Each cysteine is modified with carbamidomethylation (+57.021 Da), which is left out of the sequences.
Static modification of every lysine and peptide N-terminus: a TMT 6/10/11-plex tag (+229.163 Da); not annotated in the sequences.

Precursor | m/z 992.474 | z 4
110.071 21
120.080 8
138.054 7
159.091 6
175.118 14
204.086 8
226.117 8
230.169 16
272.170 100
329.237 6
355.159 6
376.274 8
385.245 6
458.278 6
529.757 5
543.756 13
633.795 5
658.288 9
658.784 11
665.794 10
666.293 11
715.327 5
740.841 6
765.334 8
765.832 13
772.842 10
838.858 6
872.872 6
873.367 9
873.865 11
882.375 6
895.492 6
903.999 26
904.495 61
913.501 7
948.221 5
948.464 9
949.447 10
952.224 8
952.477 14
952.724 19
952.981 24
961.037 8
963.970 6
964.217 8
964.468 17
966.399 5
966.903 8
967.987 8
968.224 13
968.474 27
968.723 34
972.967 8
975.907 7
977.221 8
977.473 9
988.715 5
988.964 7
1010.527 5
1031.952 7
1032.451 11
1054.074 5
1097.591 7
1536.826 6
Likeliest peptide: VEM[+15.9949]GTSNHNDVDMSWIPQETLNQINKAS[+79.9663]PR picked at isotope +1
Probability: 0.85
Alternative assignments: nothing close
Mods: oxidation on M3 and phosphorylation on S28
Protein's organism: Danio rerio
Identified fragments:
110.071 21 immonium H
120.080 8 unassigned
138.054 7 unassigned
159.091 6 immonium W
175.118 14 y(1)
204.086 8 unassigned
226.117 8 unassigned
230.169 16 tag ion
272.170 100 y(2)
329.237 6 b(1)
355.159 6 int. PQE
376.274 8 unassigned
385.245 6 y(5)-98(2+)
458.278 6 b(2)
529.757 5 unassigned
543.756 13 unassigned
633.795 5 unassigned
658.288 9 unassigned
658.784 11 unassigned
665.794 10 b(10)(2+)
666.293 11 b(10)(2+)+i
715.327 5 b(11)(2+)
740.841 6 unassigned
765.334 8 unassigned
765.832 13 unassigned
772.842 10 b(12)(2+)
838.858 6 unassigned
872.872 6 b(14)-18(2+)
873.367 9 b(14)-17(2+)
873.865 11 b(14)-17(2+)+i
882.375 6 unassigned
895.492 6 unassigned
903.999 26 y(14)-98(2+)
904.495 61 y(14)-98(2+)+i
913.501 7 unassigned
948.221 5 unassigned
948.464 9 unassigned
949.447 10 unassigned
952.224 8 unassigned
952.477 14 unassigned
952.724 19 unassigned
952.981 24 y(14)(2+)
961.037 8 unassigned
963.970 6 unassigned
964.217 8 unassigned
964.468 17 unassigned
966.399 5 b(15)-17(2+)
966.903 8 b(15)-17(2+)+i
967.987 8 unassigned
968.224 13 unassigned
968.474 27 unassigned
968.723 34 unassigned
972.967 8 unassigned
975.907 7 unassigned
977.221 8 unassigned
977.473 9 unassigned
988.715 5 unassigned
988.964 7 unassigned
1010.527 5 unassigned
1031.952 7 unassigned
1032.451 11 unassigned
1054.074 5 unassigned
1097.591 7 unassigned
1536.826 6 unassigned

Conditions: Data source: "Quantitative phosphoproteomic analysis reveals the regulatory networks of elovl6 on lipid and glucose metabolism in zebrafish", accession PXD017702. The sample was taken from Danio rerio. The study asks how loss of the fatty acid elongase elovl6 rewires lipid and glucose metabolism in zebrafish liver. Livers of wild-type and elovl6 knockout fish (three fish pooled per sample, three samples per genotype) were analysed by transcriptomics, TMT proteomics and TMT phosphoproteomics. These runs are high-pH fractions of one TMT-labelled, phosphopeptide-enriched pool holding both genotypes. Experimental condition: material: liver; extract: IMAC phosphopeptide enrichment; tmt mix: wild type and elovl6 knockout livers. The protease used was trypsin. Instrument = Q Exactive Plus; fragmentation = HCD.